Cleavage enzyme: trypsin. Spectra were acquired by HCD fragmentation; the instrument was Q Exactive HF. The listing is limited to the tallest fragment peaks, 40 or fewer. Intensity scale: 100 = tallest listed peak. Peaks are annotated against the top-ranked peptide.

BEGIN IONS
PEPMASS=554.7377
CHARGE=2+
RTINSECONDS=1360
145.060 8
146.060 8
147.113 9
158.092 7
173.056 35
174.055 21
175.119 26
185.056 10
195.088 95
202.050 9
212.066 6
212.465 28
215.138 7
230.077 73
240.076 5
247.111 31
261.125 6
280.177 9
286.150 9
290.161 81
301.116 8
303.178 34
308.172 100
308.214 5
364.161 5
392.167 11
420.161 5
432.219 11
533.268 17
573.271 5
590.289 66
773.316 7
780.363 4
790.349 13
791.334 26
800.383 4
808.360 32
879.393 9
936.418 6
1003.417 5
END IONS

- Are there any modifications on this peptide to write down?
  Yes. The peptide carries the following: dioxidation on W5.

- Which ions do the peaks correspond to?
  y1 175.12, y2 303.18, y3 432.22, y4 533.27, y5 590.29, y6 808.36, y7 879.39, y8 936.42, b2 173.06, b3 230.08, b4 301.12, y1-NH3 158.09, y2-NH3 286.15, y6-H2O 790.35, y6-NH3 791.33, b3-H2O 212.07, a2 145.06

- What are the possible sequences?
  1) DGGAW(diox)GTEQR (0.90)

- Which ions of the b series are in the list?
  b2, b3 and b4.